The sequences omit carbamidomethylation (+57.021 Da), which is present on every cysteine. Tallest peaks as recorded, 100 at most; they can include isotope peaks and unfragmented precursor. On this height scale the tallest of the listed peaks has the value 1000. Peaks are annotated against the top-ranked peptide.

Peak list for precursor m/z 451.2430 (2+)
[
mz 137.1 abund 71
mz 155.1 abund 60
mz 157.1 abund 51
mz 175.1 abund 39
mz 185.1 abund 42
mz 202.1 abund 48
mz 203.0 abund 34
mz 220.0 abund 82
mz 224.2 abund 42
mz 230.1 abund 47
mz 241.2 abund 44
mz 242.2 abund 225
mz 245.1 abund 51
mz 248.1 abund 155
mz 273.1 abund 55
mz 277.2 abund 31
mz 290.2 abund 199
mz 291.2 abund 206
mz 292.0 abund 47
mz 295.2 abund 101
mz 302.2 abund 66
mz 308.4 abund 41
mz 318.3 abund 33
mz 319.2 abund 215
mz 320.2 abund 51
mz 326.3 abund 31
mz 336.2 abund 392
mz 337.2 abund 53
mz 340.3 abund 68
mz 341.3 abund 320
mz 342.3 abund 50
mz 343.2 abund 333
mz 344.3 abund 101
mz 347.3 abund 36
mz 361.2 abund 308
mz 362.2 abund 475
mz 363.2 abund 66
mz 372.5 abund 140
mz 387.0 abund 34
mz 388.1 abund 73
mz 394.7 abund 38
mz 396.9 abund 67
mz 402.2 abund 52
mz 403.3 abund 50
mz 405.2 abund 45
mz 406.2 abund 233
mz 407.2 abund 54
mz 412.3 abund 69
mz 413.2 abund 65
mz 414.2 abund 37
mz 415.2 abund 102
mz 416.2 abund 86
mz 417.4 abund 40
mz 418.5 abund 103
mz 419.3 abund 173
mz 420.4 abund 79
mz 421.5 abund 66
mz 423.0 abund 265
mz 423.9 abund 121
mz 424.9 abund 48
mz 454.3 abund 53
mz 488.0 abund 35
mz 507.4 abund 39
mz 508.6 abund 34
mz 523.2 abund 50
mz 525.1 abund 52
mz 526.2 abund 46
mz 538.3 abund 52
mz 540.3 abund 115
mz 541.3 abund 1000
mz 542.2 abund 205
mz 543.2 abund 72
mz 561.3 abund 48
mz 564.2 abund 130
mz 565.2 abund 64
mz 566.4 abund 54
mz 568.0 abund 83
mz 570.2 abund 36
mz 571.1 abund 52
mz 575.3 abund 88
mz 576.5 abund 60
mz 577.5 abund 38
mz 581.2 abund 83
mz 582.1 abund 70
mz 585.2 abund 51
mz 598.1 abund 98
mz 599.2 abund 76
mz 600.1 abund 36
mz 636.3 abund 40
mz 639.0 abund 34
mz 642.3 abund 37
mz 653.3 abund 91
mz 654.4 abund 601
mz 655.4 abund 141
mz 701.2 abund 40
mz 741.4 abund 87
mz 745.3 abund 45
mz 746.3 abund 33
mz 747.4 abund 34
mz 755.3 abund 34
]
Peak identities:
ion	m/z
y1+ +R[+10.0083]	185.1
y2+ +G	242.2
y3+ +V	341.3
y4+ +L	454.3
y5+ +S	541.3
y6+ +L	654.4
y7+ +S	741.4
b2+ +CS	248.1
b3+ +L	361.2
b5+ +SL	561.3
y2-H2O+	224.2
b2-H2O+	230.1
b3-H2O+	343.2
a2+	220.0
y5+ isotope	542.2
y6+ isotope	655.4
What it could be:
1. CSLSLVGR[+10.0083] (99%)
PTMs: a heavy SILAC label on R8
Elemental formula: C30[13C]6H66N8[15N]4O12S
Monoisotopic mass: 900.4727 Da
Precursor error: -1.3 ppm
Backbone bonds with an ion: 7 of 7
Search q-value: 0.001
Measured neutral mass: 900.471 Da

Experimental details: Source organism: Homo sapiens. Peptides were generated by digestion with trypsin. Instrument: LTQ Orbitrap Velos (fragmentation by CID). Fragment m/z values are accurate only to about 0.5.